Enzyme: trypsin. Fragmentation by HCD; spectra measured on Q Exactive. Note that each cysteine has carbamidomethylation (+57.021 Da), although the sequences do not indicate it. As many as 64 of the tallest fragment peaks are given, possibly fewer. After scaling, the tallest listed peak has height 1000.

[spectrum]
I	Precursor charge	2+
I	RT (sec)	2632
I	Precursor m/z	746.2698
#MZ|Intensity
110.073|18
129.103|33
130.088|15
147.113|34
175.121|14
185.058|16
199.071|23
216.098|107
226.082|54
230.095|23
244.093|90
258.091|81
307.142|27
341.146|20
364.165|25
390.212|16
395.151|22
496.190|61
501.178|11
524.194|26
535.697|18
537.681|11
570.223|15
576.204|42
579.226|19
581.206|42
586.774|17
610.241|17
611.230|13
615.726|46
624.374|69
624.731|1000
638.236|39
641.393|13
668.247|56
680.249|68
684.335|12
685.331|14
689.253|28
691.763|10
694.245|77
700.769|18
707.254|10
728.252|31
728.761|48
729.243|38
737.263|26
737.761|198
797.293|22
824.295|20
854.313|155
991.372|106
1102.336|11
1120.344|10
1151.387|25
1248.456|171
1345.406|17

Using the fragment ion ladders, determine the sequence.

The neutral mass calculated from the precursor m/z 746.2698 and charge 2+ is 1490.525 Da.

y series, C-terminal end first, starting from the mass of water plus a proton (19.018):
y1 147.113: +128.095 = K
y2 307.142: +160.029 = C(+57.02)
y3 364.165: +57.023 = G
y4 524.194: +160.029 = C(+57.02)
y5 611.230: +87.036 = S
y6 668.247: +57.017 = G
y7 797.293: +129.046 = E
y8 854.313: +57.020 = G
y9 991.372: +137.059 = H
y11 1248.456: +257.084 = a gap that may be C(+57.02) + P, or E + Q (this step gives no order)
Intact peptide (MH+) less the final y ion: 243.08 = a gap that may be D + Q, or E + N (this step gives no order)

b series, read from the N-terminus, beginning at a proton (1.007):
b2 244.093: +243.086 = a gap that may be D + Q, or E + N, or G + W (this step gives no order)
b3 341.146: +97.053 = P
b4 501.178: +160.032 = C(+57.02)
b5 638.236: +137.058 = H
b7 824.295: +186.059 = a gap that may be A + D, or E + G (this step gives no order)

From these steps alone: <243.086>PCHGEGSCGCK.

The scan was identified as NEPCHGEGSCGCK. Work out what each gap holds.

The gap of 243.086 is NE, calculated 243.086.
Peptide mass: 1490.534 Da (calculated).

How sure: 90%
What each peak is: 110.073 immonium H, 129.103 y1-H2O, 130.088 y1-NH3, 147.113 y1, 216.098 a2, 226.082 b2-H2O, 230.095 internal PC-CO, 244.093 b2, 258.091 internal PC, 307.142 y2, 341.146 b3, 364.165 y3, 395.151 internal PCH, 496.190 y9²⁺, 501.178 b4, 524.194 y4, 576.204 y10²⁺, 610.241 a5, 611.230 y5, 615.726 y11-H2O²⁺, 624.731 y11²⁺, 638.236 b5, 668.247 y6, 680.249 y12-H2O²⁺, 689.253 y12²⁺, 737.263 p-H2O²⁺, 737.761 p-NH3²⁺, 797.293 y7, 824.295 b7, 854.313 y8, 991.372 y9, 1248.456 y11